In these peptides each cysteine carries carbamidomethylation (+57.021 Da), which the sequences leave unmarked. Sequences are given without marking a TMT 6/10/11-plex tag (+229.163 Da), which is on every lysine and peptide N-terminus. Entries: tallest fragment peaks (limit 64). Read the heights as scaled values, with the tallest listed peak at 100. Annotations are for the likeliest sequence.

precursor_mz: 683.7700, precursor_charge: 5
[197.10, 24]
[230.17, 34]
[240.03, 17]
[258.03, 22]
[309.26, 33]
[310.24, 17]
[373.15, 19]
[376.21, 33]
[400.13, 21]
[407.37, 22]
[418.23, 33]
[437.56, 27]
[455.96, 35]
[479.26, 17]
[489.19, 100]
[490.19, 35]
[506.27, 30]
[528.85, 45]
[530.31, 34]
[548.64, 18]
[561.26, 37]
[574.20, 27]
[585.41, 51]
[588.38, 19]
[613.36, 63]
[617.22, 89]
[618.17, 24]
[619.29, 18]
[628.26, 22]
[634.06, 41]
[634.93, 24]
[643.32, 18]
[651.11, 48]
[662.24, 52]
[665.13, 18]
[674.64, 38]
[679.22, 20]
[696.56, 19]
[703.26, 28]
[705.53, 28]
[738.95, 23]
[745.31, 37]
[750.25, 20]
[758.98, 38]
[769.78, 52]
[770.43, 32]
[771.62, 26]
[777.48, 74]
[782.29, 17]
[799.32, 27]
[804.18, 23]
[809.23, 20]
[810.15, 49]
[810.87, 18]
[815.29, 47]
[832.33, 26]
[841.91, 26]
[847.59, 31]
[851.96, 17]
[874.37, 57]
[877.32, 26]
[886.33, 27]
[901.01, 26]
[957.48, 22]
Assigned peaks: y1 = 376.21; y2 = 490.19; y3 = 561.26; y4 = 662.24; y5 = 799.32; y6 = 886.33; y7 = 957.48; y7(2+) = 479.26; y8(2+) = 528.85; y9(2+) = 585.41; y19(3+) = 810.15; b2 = 418.23; b3 = 489.19; b4 = 617.22; b5 = 745.31; b6 = 874.37; b10(2+) = 758.98; b13-H3PO4(2+) = 877.32; b2-H2O or y5(2+) = 400.13; y13(2+) or y5-NH3 = 782.29; b4 M+1 = 618.17
Suggested sequence: STAQQELDGKPAS[Phospho]PTPVIVASHTANK [90%]; alternatively STAQQELDGKPASPT[Phospho]PVIVASHTANK [10%]
Elemental formula: C137[13C]12H248N36[15N]3O49P
Explained intensity: 41%
Bond coverage: 16 of 25
Precursor neutral mass: 3413.814 Da
Stretches of unproven order: S1-T2, D8-K10, P11-V17

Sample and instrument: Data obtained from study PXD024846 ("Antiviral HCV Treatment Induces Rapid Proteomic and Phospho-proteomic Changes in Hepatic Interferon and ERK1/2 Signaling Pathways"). The biological material was derived from Homo sapiens. Sample details: material: liver biopsy; clinical group: chronic hepatitis C virus infection; treatment: before and after direct-acting antiviral therapy mixed in TMT plex. Spectra were acquired on Orbitrap Fusion. Fragment tolerance: 0.5 m/z.